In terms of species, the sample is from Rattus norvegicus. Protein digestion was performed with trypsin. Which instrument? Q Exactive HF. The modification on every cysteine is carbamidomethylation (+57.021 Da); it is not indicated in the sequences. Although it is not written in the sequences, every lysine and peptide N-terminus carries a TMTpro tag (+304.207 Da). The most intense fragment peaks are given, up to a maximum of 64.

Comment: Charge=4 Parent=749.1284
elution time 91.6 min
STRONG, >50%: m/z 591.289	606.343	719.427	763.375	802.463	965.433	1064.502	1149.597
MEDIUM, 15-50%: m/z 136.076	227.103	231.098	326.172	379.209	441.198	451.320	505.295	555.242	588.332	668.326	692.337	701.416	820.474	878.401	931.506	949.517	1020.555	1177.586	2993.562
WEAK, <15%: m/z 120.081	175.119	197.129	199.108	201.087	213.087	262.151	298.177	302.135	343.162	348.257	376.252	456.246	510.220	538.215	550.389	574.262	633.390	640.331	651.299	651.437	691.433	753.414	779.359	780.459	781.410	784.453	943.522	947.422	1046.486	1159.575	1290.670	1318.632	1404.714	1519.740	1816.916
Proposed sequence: AETITEAEPEVDNLLVSDATPDGFR - high, 99%
Chemical formula: C123[13C]7H206N30[15N]2O48; Precursor mass error: +0.2 ppm; Backbone bonds with an ion: 20 of 24; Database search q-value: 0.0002; From protein: Tenascin (Tnc, A0A8I6ARC1); Location: 1614-1638; Measured neutral mass: 2992.484 Da; Order taken from the database: P9-V11, P21-D22, G23-F24
Peak labels:
y9	965.433
b5-18	802.463
b3	606.343
b4	719.427
y10	1064.502
b8	1149.597
y7	763.375
y5	591.289
b5	820.474
y3	379.209
b6-18	931.506
y11	1177.586
internal PEVDNL	668.326
b6	949.517
b7	1020.555
y8	878.401
internal EP	227.103
y6	692.337
internal PEVD	441.198
b2	505.295
internal PEVDN	555.242
b3-18	588.332
b4-18	701.416
internal ET	231.098
internal PEV	326.172
y9-18	947.422
b14	1816.916
internal EA	201.087
y1	175.119
internal PD	213.087
y5-17	574.262
immonium F	120.081
y14	1519.740
internal TP	199.108
internal DNL	343.162
internal TEA	302.135
y10-18	1046.486
y13	1404.714
b1	376.252
y12	1290.670
a4	691.433
a1	348.257
y11-18	1159.575
internal DNLL	456.246